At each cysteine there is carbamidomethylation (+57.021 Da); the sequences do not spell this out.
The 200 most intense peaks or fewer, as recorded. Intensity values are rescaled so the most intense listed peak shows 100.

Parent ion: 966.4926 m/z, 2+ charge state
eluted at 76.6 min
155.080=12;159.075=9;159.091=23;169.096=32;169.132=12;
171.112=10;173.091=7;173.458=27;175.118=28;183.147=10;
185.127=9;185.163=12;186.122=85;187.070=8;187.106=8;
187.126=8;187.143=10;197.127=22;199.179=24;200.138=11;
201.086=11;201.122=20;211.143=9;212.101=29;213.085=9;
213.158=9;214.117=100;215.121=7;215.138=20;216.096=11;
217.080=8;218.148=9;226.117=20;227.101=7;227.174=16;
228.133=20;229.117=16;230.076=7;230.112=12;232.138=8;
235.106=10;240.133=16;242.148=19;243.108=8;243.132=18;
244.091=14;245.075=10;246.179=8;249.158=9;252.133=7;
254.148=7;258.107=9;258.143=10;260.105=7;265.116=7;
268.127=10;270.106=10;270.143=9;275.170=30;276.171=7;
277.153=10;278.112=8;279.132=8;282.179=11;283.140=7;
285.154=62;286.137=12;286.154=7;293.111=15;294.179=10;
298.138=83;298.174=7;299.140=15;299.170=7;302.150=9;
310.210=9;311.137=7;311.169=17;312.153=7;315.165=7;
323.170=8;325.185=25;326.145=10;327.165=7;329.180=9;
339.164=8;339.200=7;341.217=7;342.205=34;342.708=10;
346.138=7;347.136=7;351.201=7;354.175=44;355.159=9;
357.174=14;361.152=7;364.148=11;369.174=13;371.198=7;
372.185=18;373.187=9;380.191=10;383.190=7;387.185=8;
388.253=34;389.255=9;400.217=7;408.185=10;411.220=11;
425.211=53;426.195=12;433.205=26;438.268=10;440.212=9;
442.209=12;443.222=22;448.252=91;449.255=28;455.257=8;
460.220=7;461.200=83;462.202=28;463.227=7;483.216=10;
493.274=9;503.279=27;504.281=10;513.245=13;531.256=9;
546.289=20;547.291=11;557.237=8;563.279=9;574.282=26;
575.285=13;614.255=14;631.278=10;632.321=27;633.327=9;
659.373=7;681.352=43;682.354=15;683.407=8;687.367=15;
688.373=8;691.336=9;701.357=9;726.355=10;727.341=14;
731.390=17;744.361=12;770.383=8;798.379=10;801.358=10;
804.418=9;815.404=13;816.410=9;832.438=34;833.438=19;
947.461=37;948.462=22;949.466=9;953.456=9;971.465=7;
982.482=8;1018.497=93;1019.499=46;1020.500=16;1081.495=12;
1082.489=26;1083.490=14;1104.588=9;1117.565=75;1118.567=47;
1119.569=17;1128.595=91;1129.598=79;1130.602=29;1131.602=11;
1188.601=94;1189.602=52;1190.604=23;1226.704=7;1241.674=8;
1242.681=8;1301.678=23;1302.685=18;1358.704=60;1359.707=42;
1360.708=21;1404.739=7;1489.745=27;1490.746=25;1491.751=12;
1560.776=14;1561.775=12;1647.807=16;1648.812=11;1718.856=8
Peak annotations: 218.148 -> y2 +AK, 275.170 -> y3 +G, 388.253 -> y4 +L, 503.279 -> y5 +D, 632.321 -> y6 +E, 731.390 -> y7 +V, 832.438 -> y8 +T, 947.461 -> y9 +D, 1018.497 -> y10 +A, 1117.565 -> y11 +V, 1188.601 -> y12 +A, 1301.678 -> y13 +L, 1358.704 -> y14 +G, 1489.745 -> y15 +M, 1560.776 -> y16 +A, 1647.807 -> y17 +S, 1718.856 -> y18 +A, 214.117 -> b2 +NV, 285.154 -> b3 +A, 372.185 -> b4 +S, 443.222 -> b5 +A, 631.278 -> b7 +MG, 744.361 -> b8 +L, 815.404 -> b9 +A, 200.138 -> y2-18, 201.122 -> y2-17, 258.143 -> y3-17, 268.127 -> b3-17, 354.175 -> b4-18, 355.159 -> b4-17, 425.211 -> b5-18, 426.195 -> b5-17, 557.237 -> b6-17, 614.255 -> b7-17, 726.355 -> b8-18, 727.341 -> b8-17, 798.379 -> b9-17, 186.122 -> a2, 159.075 -> internal-AS, 171.112 -> internal-VA, 185.127 -> internal-LA, 187.070 -> internal-AD, 212.101 -> internal-ASA-18, 217.080 -> internal-DT, 229.117 -> internal-VE, 230.112 -> internal-ASA, 242.148 -> internal-GLA, 245.075 -> internal-ED, 260.105 -> internal-AMG, 286.137 -> internal-VAD, 302.150 -> internal-MGL, 329.180 -> internal-VASA, 341.217 -> internal-GLAV, 347.136 -> internal-SAMG, 357.174 -> internal-AVAD, 361.152 -> internal-ASAM, 373.187 -> internal-AMGL, 387.185 -> internal-VADT, 187.126 -> a2 iso1, 215.121 -> b2 iso1, 276.171 -> y3 iso1, 389.255 -> y4 iso1, 504.281 -> y5 iso1, 633.327 -> y6 iso1, 816.410 -> b9 iso1, 833.438 -> y8 iso1, 948.462 -> y9 iso1, 949.466 -> y9 iso2, 1019.499 -> y10 iso1, 1020.500 -> y10 iso2, 1118.567 -> y11 iso1, 1119.569 -> y11 iso2, 1189.602 -> y12 iso1, 1190.604 -> y12 iso2, 1302.685 -> y13 iso1, 1359.707 -> y14 iso1, 1360.708 -> y14 iso2, 1490.746 -> y15 iso1, 1491.751 -> y15 iso2, 1561.775 -> y16 iso1, 1648.812 -> y17 iso1
Best candidate: NVASAMGLAVADTVEDLGAK (99%)
Calculated mass: 1930.9670 Da
Precursor error: +1.9 ppm
Explained intensity: 50%
Backbone bonds with an ion: 17 of 19
Measured neutral mass: 1930.971 Da

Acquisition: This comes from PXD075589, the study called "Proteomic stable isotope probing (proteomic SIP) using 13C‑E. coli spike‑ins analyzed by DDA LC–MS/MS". The sample: organism: mouse gut microbiome with Escherichia coli spike-in; material: feces peptides spiked with E. coli peptides; treatment: 13C-labeled E. coli peptide spike-in; dose: 50 atom% 13C. Digestion was done with trypsin. The instrument was Orbitrap Fusion, and the fragmentation method was HCD.